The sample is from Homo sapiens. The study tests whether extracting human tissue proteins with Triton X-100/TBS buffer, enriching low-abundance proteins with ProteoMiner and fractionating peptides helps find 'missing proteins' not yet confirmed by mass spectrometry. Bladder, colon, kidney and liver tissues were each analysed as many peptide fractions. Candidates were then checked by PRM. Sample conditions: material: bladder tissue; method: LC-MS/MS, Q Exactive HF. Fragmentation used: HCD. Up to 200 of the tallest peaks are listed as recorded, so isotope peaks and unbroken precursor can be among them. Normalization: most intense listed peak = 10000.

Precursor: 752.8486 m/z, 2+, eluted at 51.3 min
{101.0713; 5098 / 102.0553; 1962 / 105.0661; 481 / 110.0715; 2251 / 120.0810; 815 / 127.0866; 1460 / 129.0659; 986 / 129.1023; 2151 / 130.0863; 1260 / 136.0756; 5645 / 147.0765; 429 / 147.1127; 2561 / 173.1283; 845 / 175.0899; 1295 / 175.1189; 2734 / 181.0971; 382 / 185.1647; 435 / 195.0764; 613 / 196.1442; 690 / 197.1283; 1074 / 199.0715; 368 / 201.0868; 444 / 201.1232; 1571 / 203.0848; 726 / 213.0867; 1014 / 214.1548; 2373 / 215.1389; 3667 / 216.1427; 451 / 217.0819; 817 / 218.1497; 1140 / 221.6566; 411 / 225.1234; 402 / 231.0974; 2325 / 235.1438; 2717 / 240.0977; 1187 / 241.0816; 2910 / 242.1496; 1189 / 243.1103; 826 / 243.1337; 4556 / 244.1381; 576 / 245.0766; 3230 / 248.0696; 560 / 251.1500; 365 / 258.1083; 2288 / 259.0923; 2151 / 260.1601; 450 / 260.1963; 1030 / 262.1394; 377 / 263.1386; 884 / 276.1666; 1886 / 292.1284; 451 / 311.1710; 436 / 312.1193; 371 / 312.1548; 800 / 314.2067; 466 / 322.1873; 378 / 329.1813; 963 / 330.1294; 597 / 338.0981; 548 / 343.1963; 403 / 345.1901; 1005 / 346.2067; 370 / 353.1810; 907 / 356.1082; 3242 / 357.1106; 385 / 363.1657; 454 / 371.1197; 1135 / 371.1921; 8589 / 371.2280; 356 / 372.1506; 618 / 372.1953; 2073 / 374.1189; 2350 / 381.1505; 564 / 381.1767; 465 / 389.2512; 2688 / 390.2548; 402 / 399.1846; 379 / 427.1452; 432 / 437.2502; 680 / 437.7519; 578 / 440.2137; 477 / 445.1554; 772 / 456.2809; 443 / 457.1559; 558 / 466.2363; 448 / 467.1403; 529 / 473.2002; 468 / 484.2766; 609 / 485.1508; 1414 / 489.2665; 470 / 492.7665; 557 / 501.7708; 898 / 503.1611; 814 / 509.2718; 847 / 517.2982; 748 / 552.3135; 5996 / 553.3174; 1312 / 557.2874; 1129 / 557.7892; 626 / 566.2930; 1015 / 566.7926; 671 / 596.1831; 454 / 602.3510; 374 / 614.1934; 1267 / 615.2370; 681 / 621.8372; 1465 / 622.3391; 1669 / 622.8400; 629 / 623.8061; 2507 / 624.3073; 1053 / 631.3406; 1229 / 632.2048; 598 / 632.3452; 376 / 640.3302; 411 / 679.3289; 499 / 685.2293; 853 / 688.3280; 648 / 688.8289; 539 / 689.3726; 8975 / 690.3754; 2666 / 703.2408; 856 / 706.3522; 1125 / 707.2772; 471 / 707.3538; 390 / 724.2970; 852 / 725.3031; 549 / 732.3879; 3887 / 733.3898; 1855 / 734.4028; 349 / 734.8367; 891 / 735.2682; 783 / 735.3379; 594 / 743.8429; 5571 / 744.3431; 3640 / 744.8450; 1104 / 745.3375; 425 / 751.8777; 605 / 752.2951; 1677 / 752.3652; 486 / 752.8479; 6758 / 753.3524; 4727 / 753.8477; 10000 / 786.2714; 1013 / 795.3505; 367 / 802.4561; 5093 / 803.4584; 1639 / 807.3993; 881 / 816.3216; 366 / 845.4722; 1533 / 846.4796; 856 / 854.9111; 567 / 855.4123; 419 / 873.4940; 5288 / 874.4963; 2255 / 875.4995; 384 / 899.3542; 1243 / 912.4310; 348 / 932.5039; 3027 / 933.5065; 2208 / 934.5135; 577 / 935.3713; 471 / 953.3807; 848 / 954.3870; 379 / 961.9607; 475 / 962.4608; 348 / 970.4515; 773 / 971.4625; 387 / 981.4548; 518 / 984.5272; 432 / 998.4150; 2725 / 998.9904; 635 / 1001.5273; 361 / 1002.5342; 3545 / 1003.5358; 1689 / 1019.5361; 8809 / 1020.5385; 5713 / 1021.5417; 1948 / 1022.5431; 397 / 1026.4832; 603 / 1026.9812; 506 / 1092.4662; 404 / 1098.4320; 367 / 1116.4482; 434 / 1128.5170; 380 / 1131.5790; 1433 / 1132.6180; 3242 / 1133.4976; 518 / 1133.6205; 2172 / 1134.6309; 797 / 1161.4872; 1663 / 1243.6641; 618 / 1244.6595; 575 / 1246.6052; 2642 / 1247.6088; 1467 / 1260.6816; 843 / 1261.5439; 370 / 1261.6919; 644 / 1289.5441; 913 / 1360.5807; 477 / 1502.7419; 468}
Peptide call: EEDEEALHYLTR
Estimated confidence: high
Other contenders: n/a
Mods: none | Molecular formula: C64H97N17O25 | Intensity explained: 46% | Cleavages seen: 11 of 11 | Protein: Protein SET (SET, Q01105) | Location: 111-122 | Observed mass: 1503.683 Da | Order not shown by the fragments: none
Matched peaks: 175.1189 (y1) | 276.1666 (y2) | 389.2512 (y3) | 552.3135 (y4) | 689.3726 (y5) | 802.4561 (y6) | 873.4940 (y7) | 437.2502 (y7^2+) | 1002.5342 (y8) | 501.7708 (y8^2+) | 1131.5790 (y9) | 566.2930 (y9^2+) | 1246.6052 (y10) | 623.8061 (y10^2+) | 688.3280 (y11^2+) | 259.0923 (b2) | 374.1189 (b3) | 503.1611 (b4) | 632.2048 (b5) | 703.2408 (b6) | 816.3216 (b7) | 953.3807 (b8) | 1116.4482 (b9) | 984.5272 (y8-18) | 492.7665 (y8-18^2+) | 557.2874 (y9-18^2+) | 679.3289 (y11-18^2+) | 241.0816 (b2-18) | 356.1082 (b3-18) | 485.1508 (b4-18) | 614.1934 (b5-18) | 685.2293 (b6-18) | 935.3713 (b8-18) | 1098.4320 (b9-18) | 102.0553 (a1) | 231.0974 (a2) | 743.8429 (precursor-18^2+) | 752.8479 (precursor^2+) | 197.1283 (int. LT-18) | 201.0868 (int. EA) | 215.1389 (int. LT) | 217.0819 (int. ED-28) | 245.0766 (int. ED) | 251.1500 (int. LH) | 312.1193 (int. EEA-18) | 322.1873 (int. ALH) | 330.1294 (int. EEA) | 445.1554 (int. DEEA) | 110.0715 (H immonium) | 136.0756 (Y immonium) | 216.1427 (int. LT iso1) | 357.1106 (b3-18 iso1) | 390.2548 (y3 iso1) | 437.7519 (y7^2+ iso1) | 553.3174 (y4 iso1) | 557.7892 (y9-18^2+ iso1) | 566.7926 (y9^2+ iso1) | 624.3073 (y10^2+ iso1) | 688.8289 (y11^2+ iso1) | 690.3754 (y5 iso1) | 744.3431 (precursor-18^2+ iso1) | 744.8450 (precursor-18^2+ iso2) | 753.3524 (precursor^2+ iso1) | 803.4584 (y6 iso1) | 874.4963 (y7 iso1) | 875.4995 (y7 iso2) | 954.3870 (b8 iso1) | 1003.5358 (y8 iso1) | 1247.6088 (y10 iso1)
Likely also present: IEQISSITNQELK, 2+, precursor 751.91. Ions: 147.1127 (y1) | 243.1337 (b2) | 260.1963 (y2) | 371.1921 (b3) | 484.2766 (b4) | 517.2982 (y4) | 631.3406 (y5) | 732.3879 (y6) | 845.4722 (y7) | 932.5039 (y8) | 1019.5361 (y9) | 1132.6180 (y10) | 1260.6816 (y11)